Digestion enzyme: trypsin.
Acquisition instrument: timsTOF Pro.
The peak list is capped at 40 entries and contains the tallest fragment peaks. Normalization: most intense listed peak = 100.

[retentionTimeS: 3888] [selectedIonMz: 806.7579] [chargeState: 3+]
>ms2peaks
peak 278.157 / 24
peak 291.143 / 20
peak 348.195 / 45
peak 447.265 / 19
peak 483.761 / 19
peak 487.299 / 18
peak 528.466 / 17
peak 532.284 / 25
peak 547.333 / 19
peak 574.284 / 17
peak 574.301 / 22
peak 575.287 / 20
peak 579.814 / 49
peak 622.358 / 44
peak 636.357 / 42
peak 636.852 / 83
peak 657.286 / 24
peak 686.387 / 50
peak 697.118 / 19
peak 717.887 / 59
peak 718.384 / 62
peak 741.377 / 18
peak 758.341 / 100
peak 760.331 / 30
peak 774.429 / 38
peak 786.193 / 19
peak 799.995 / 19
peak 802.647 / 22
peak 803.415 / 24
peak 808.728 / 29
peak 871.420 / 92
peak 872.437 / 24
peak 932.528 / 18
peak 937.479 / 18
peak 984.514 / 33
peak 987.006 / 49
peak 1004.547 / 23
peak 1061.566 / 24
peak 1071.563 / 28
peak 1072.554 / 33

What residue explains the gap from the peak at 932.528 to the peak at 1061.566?
The peaks are 129.038 apart, matching glutamate (E) with residue mass 129.043.

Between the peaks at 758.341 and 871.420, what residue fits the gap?
That is a gap of 113.079, so it matches leucine or isoleucine (L/I) (residue mass 113.084).

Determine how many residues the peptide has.
20 residues in total.

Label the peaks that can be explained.
b3+ (348.195); b4+ (447.265); y8-H2O++ (483.761); y9++ (574.284); b10++ (579.814); b11++ (636.357); y5+ (657.286); b12++ (717.887); b12++ 13C (718.384); y6+ (758.341); b13++ (774.429); y7+ (871.420); b8+ (932.528); y8+ (984.514); b9+ (1061.566); y18++ (1071.563)

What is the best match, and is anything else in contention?
LYAVVTREEPIYIITEYM(ox)AK - secure

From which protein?
Tyrosine-protein kinase (Lyn, D4QGC1), residues 305 to 324.

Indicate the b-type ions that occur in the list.
b3, b4, b8, b9, b10, b11, b12 and b13.